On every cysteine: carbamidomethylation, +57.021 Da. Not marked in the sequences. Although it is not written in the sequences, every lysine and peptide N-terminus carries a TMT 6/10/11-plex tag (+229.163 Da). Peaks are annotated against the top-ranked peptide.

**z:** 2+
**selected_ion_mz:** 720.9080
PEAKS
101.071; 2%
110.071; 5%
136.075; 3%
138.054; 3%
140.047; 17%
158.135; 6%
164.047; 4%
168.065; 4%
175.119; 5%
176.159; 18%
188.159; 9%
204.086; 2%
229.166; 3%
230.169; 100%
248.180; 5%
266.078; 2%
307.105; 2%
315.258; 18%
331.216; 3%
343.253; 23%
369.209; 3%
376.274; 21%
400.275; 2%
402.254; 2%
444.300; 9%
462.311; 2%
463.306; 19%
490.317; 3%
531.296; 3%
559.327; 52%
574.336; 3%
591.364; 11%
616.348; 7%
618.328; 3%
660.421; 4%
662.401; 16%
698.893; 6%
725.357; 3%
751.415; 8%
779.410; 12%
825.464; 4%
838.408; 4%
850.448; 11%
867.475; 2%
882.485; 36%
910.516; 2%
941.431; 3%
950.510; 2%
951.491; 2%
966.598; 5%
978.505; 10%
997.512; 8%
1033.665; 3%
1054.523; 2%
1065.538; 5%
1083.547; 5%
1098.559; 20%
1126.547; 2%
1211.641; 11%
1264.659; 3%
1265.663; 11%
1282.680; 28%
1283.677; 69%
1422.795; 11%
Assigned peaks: [(376.274, "y1 +K"), (490.317, "y2 +N"), (660.421, "y4 +GI"), (910.516, "y6 +SY"), (331.216, "b1 +T"), (402.254, "b2 +A"), (531.296, "b3 +E"), (618.328, "b4 +S"), (838.408, "b6 +YG"), (951.491, "b7 +I"), (1065.538, "b8 +N"), (136.075, "imm(Y)"), (230.169, "tag ion")]
Top candidate: TAESYGINK [high, 90%]
Modified residues: only the fixed ones | Calculated monoisotopic mass: 1439.8026 Da | Error: -0.8 ppm | Explained intensity: 23% | Backbone bonds with an ion: 8 of 8 | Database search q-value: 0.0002 | Protein match: Urease (NEMVEDRAFT_v1g98292, A7RYZ6) | Residues: 774-782 | Organism: Nematostella vectensis | Precursor neutral mass: 1439.801 Da | Order not shown by the fragments: none

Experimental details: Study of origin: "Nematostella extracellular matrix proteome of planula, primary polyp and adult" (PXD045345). organism=Nematostella vectensis. Conditions of this sample: material: decellularized mesoglea (extracellular matrix). The digesting enzyme was trypsin. Instrument = Q Exactive.